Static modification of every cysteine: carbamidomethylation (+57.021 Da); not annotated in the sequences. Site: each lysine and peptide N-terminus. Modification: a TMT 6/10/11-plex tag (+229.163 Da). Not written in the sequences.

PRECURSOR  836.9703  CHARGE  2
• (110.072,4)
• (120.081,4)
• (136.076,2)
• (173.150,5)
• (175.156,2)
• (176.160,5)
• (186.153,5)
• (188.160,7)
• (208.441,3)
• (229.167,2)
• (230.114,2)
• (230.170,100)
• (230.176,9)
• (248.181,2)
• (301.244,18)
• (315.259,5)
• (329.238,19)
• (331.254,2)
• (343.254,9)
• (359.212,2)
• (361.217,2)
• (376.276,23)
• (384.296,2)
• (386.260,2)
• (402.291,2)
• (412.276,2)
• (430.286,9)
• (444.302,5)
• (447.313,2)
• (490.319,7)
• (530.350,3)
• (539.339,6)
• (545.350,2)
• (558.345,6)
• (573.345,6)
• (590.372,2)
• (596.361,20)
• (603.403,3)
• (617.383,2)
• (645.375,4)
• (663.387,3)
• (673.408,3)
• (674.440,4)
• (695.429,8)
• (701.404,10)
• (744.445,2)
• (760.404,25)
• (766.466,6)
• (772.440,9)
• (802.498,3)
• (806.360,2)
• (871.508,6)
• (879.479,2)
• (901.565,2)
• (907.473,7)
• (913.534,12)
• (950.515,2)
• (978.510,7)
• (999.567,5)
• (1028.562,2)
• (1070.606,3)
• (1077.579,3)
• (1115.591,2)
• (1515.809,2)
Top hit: VTQSN[Deamidated]FAVGYK
Estimated confidence: almost certain
Molecular formula: C71[13C]8H123N15[15N]2O22; Precursor error: +1.4 ppm; Share of listed intensity explained: 67%; Backbone bonds with an ion: 10 of 10; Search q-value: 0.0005; Source protein: Non-selective voltage-gated ion channel VDAC1 (VDAC1, P21796); Protein positions: 164-174; Precursor neutral mass: 1671.926 Da; Order taken from the database: none
Fragment annotation: [(376.276, "y1"), (539.339, "y2"), (596.361, "y3"), (695.429, "y4"), (766.466, "y5"), (913.534, "y6"), (1028.562, "y7"), (1115.591, "y8"), (329.238, "b1"), (430.286, "b2"), (558.345, "b3"), (645.375, "b4"), (760.404, "b5"), (907.473, "b6"), (978.510, "b7"), (1077.579, "b8"), (412.276, "b2-H2O"), (301.244, "a1"), (402.291, "a2"), (530.350, "a3"), (617.383, "a4"), (879.479, "a6"), (950.515, "a7"), (230.114, "int TQ"), (120.081, "immonium F"), (136.076, "immonium Y"), (230.170, "whole tag")]

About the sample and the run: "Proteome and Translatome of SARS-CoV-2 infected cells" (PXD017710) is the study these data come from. This sample is of Homo sapiens origin. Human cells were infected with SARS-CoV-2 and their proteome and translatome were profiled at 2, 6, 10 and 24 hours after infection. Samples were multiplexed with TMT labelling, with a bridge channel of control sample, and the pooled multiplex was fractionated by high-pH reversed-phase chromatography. Sample details: run type: fraction series; material: cells; fraction: 5. Digested with trypsin. Precursors were fragmented using HCD; instrument: Q Exactive HF.